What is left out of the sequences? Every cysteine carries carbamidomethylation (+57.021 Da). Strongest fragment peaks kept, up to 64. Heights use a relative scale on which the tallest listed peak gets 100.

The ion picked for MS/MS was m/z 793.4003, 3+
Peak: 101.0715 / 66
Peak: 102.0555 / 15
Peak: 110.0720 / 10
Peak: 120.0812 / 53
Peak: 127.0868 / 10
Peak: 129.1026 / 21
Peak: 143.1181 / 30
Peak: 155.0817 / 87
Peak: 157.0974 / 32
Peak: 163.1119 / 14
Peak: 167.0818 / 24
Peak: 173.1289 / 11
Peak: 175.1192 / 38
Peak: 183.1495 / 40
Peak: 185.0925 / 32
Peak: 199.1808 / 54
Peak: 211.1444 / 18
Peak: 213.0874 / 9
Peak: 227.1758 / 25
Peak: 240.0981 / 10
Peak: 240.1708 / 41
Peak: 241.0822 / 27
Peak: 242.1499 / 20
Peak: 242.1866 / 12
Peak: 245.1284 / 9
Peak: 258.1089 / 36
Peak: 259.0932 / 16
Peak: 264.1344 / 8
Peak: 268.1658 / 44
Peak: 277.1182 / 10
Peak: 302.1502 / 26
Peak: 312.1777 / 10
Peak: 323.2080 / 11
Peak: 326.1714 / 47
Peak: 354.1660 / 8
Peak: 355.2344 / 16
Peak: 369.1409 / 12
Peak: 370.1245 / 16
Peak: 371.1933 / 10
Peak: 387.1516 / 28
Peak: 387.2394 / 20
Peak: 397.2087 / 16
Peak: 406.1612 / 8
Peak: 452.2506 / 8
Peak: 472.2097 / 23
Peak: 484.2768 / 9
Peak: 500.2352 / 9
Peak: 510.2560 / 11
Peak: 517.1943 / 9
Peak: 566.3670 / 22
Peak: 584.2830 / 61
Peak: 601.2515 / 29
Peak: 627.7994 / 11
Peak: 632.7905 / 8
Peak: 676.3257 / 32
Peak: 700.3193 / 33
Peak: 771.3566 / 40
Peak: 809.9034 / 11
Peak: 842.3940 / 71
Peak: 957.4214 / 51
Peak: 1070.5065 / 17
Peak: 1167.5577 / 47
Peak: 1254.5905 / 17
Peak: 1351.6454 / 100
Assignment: LLQEEFPGIPSPLDAAVECHR (0.99)
Mods: only the fixed ones
Formula: C105H164N28O33S
Calculated monoisotopic mass: 2377.1736 Da
Mass error: +2.3 ppm
Share of listed intensity explained: 86%
Bonds covered: 16 of 20
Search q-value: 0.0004
Protein match: Hemopexin (HPX, F6X1I8)
Protein's organism: Equus caballus
Observed mass: 2377.179 Da
Order not fixed by the main ion series: E5-F6, P7-I9
Fragment annotation: 1351.6454 y12 | 155.0817 int(PG) | 842.3940 y7 | 101.0715 Imm-Q | 584.2830 y10++ | 199.1808 a2 | 120.0812 Imm-F | 957.4214 y8 | 326.1714 int(PLD) | 1167.5577 y10 | 268.1658 int(PGI) | 771.3566 y6 | 183.1495 int(IP-CO) | 175.1192 y1 | 258.1089 int(QE) | 700.3193 y5 | 676.3257 y12++ | 157.0974 int(PS-CO) | 185.0925 int(PS) | 601.2515 y4 | 387.1516 int(QEE) | 241.0822 int(EE-H2O) | 302.1502 int(FPG) | 227.1758 b2 | 167.0818 int(PS-H2O) | 472.2097 y3 | 242.1499 int(LQ) | 211.1444 int(IP) | 1070.5065 y9 | 1254.5905 y11 | 355.2344 b3 | 259.0932 int(EE) | 397.2087 int(PLDA) | 102.0555 Imm-E | 369.1409 int(QEE-H2O) | 510.2560 int(PSPLD) | 627.7994 y11++ | 809.9034 y15++ | 240.0981 int(QE-H2O) | 312.1777 y2 | 110.0720 Imm-H | 371.1933 int(LQE) | 277.1182 int(EF) | 127.0868 int(PG-CO) | 245.1284 int(FP) | 500.2352 int(LQEE) | 484.2768 b4 | 406.1612 int(EEF) | 452.2506 int(PGIPS)

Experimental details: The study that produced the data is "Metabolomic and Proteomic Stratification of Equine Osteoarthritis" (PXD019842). The sample was taken from Equus caballus. The sample: material: synovial fluid; extract: native (no depletion). Proteolysis was carried out with trypsin. Note that the instrument was Q Exactive.